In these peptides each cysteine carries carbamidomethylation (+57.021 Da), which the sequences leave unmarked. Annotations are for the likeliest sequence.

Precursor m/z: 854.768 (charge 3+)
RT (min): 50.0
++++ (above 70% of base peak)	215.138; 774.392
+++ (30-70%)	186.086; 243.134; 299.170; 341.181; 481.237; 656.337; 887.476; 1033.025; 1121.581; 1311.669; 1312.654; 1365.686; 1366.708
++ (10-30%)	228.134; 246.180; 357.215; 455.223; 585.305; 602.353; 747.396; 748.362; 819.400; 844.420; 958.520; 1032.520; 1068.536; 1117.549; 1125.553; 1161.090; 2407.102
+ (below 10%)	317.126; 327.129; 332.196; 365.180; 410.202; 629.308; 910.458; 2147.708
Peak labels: 246.180 [y2]; 602.353 [y5]; 774.392 [y7]; 887.476 [y8]; 958.520 [y9]; 1121.581 [y10]; 1365.686 [y12]; 747.396 [y13 2+]; 910.458 [y16 2+]; 1032.520 [y18 2+]; 243.134 [b2]; 357.215 [y3-H2O]; 844.420 [y15-H2O 2+]; 410.202 [b4-H2O]; 481.237 [b5-H2O]; 215.138 [a2]; 186.086 [internal AN]; 228.134 [internal LN]; 299.170 [internal LAN]; 317.126 [internal NAM]; 327.129 [internal NPD]; 341.181 [internal PDK]; 455.223 [internal NPDK]; 748.362 [internal PDKPFY]
Putative peptide: ELANAMLNPDKPFYALGDQVEVK
P(correct): 0.99
Next best: none found
Modified residues: none; Theoretical neutral mass: 2561.2836 Da; Matched intensity: 65%; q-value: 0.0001; Protein match: Rhoptry neck protein RON1 (TGGT1_310010, S7UT16); Location: 1042-1064; Precursor neutral mass: 2561.282 Da; Residues whose order the peaks leave open: E1-L2, A3-A5, M6-L7, N8-D10, P12-F13, G17-D18, Q19-E21, V22-K23

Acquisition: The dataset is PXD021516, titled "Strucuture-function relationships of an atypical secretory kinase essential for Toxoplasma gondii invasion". Species of origin: Toxoplasma gondii GT1. Protease for the digest: trypsin. Data acquired on Q Exactive Plus.